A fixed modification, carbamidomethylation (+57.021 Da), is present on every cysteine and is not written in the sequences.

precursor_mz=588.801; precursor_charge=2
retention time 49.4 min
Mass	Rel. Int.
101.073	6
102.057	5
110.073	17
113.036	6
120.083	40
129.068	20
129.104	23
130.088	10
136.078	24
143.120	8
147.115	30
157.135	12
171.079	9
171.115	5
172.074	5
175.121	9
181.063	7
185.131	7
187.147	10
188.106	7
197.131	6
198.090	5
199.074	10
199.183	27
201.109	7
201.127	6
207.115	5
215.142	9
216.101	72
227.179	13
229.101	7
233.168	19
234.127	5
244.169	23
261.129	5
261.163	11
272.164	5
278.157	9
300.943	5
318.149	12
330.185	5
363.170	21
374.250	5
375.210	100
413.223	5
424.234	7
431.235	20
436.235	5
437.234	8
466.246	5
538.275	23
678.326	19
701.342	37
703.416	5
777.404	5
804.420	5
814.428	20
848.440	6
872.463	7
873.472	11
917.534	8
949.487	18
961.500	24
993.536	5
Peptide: TNFIYYPMK - 0.99
Elemental formula: C57H81N11O14S
Calculated mass: 1175.5685 Da
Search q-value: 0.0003
Protein match: Signal peptidase I (lepB, A0AAW9KBJ4)
Location: 167-175
Observed mass: 1175.587 Da
Residues the ladder does not order: T1-N2
Labelled peaks: y3 at 375.210, b2 at 216.101, imm. F at 120.083, y5 at 701.342, y1 at 147.115, y7 at 961.500, imm. Y at 136.078, y4 at 538.275, y1-H2O at 129.104, b3 at 363.170, y6 at 814.428, internal FI-CO at 233.168, internal FI at 261.163, y1-NH3 at 130.088, b2-NH3 at 199.074, y2 at 278.157, a2 at 188.106, y2-NH3 at 261.129, b2-H2O at 198.090

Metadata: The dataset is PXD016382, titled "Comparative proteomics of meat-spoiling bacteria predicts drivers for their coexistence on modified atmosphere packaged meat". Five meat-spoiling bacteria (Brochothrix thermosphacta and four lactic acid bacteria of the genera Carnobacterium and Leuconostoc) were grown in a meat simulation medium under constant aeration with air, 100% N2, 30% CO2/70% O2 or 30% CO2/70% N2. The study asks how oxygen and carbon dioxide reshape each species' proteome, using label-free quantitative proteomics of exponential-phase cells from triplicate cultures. Sample conditions: material: bacterial cells; medium: meat simulation medium; time: exponential growth phase. For digestion, trypsin was used. Fragmentation: HCD; instrument: Q Exactive HF-X.